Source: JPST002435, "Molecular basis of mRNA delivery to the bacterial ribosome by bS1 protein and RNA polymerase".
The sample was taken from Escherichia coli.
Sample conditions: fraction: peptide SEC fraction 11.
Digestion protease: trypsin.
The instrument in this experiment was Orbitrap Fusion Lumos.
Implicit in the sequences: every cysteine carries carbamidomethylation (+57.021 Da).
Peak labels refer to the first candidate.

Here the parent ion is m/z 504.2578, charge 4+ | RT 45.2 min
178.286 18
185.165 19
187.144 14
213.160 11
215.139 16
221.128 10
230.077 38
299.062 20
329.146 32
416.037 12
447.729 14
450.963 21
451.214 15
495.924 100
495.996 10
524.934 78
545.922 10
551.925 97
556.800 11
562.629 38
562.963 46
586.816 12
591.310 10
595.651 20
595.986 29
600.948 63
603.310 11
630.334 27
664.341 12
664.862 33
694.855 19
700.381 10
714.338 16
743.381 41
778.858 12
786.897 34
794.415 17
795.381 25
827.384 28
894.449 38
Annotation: 556.800 is y9^2 | 630.334 is y10^2 +F | 694.855 is y11^2 +E | 743.381 is y12^2 +P | 495.924 is y12^3 | 786.897 is y13^2 +S | 524.934 is y13^3 | 562.629 is y14^3 +I | 595.651 is y15^3 +V | 230.077 is b2 +ND | 329.146 is b3 +V | 185.165 is int. VI-28 | 213.160 is int. VI | 562.963 is y14^3 M+1 | 595.986 is y15^3 M+1
Peptide call: NDVISPEFDENGRPLRR (prob. 90%)
Modifications: none
Elemental formula: C85H136N28O29
Matched intensity: 50%
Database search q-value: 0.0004
Taxon: Escherichia coli
Stretches of unproven order: N1-D2, D9-R17